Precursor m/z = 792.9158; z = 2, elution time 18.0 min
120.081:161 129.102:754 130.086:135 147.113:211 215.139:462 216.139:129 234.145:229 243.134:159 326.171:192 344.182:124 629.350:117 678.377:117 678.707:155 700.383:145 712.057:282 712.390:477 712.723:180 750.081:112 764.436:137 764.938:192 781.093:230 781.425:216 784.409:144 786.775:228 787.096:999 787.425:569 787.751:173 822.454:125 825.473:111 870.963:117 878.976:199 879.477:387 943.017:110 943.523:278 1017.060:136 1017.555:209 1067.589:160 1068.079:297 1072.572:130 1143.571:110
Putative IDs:
#1 KLAEGC[+71.0371]SPHGVIFR (40%)
Assignments:
120.081	immonium F
784.409	prec-NH3++
825.473	y7
1143.571	y10

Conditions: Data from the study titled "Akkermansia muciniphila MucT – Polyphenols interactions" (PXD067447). The sample is from Akkermansia muciniphila ATCC BAA-835. Sample details: strain: MucT (ATCC BAA-835); material: cells; medium: basal medium; treatment: vehicle control; time: 12 h. The digestion used trypsin. Acquisition: HCD on Orbitrap Exploris 480.